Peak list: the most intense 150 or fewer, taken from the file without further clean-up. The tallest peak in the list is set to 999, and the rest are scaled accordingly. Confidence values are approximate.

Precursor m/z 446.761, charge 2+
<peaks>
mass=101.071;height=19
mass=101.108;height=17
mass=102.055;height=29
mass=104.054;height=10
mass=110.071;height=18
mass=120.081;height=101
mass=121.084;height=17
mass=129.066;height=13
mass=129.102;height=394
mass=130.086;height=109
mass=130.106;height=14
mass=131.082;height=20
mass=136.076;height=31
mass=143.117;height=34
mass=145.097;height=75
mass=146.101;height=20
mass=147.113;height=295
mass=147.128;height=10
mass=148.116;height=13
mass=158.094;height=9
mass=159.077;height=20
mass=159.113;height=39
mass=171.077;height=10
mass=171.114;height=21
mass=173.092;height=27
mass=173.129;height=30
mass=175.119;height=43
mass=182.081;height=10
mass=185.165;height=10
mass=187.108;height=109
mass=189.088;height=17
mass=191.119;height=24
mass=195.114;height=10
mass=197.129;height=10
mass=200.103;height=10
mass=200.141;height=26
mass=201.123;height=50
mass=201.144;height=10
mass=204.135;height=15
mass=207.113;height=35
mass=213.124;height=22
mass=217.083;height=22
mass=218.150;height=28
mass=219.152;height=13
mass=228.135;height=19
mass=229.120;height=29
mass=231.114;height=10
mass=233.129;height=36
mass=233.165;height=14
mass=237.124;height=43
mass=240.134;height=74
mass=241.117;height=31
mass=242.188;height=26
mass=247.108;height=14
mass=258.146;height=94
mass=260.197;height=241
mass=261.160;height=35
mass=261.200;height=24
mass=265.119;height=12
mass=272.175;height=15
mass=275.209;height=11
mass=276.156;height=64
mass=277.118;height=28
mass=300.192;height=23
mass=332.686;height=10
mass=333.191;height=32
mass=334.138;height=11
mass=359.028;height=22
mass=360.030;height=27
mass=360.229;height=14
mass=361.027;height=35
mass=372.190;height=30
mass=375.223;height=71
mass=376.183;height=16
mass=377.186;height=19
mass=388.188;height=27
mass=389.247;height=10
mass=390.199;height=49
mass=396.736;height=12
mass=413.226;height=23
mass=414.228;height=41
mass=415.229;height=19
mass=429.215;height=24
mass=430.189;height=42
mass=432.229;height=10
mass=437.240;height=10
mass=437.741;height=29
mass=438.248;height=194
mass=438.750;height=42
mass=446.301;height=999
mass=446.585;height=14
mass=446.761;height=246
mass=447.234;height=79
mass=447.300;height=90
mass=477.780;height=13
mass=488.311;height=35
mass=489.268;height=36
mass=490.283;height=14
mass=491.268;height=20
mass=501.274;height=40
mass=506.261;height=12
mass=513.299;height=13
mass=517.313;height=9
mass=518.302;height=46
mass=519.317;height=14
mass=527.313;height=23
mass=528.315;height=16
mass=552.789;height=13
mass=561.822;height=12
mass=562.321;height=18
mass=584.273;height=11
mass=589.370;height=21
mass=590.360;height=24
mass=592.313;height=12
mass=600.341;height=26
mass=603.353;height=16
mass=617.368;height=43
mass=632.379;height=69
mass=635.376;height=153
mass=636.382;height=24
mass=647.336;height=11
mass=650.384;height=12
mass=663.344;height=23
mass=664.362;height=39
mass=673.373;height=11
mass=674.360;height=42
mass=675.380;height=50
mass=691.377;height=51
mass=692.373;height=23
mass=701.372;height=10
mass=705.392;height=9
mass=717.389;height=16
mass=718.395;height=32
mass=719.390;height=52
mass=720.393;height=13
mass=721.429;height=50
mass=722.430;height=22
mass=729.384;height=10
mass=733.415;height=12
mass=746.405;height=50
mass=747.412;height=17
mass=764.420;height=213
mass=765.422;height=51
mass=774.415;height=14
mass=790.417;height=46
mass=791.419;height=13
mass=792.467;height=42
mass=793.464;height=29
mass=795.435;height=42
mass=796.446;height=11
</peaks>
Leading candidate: KEFLVEK (0.99)
Chemical formula: C42H69N9O12; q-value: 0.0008; Protein match: OmpA/MotB domain protein (Celly_1243, F0RGP2); Protein positions: 407-413; Organism: Cellulophaga lytica; Neutral mass: 891.507 Da; Specificity: one end was not made by the enzyme
Matched peaks: y1 (147.113), y2 (276.156), y3 (375.223), y4 (488.311), y5 (635.376), y6 (764.420), b2 (258.146), b4 (518.302), b5 (617.368), b6 (746.405), y1-H2O (129.102), y1-NH3 (130.086), b2-H2O (240.134), b2-NH3 (241.117), b3-NH3 (388.188), b4-NH3 (501.274), b5-NH3 (600.341), b6-NH3 (729.384), a1 (101.108), a5 (589.370), parent-NH3²⁺ (438.248), parent²⁺ (446.761), int(FLV) (360.229), int(EFLV) (489.268), E immonium (102.055), F immonium (120.081), F immonium M+1 (121.084), y1-H2O M+1 (130.106), y1 M+1 (148.116), parent-NH3²⁺ M+1 (438.750), y5 M+1 (636.382), b6 M+1 (747.412), y6 M+1 (765.422)

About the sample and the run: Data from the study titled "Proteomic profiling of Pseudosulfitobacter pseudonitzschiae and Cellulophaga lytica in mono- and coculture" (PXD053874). Species in the dataset: Cellulophaga lytica and Pseudosulfitobacter pseudonitzschiae. Sample details: material: cells from agar colonies; medium: RMAR agar (1.2% agar). Proteins were subjected to digestion with trypsin. The instrument was Orbitrap Exploris 480, and the fragmentation method was HCD.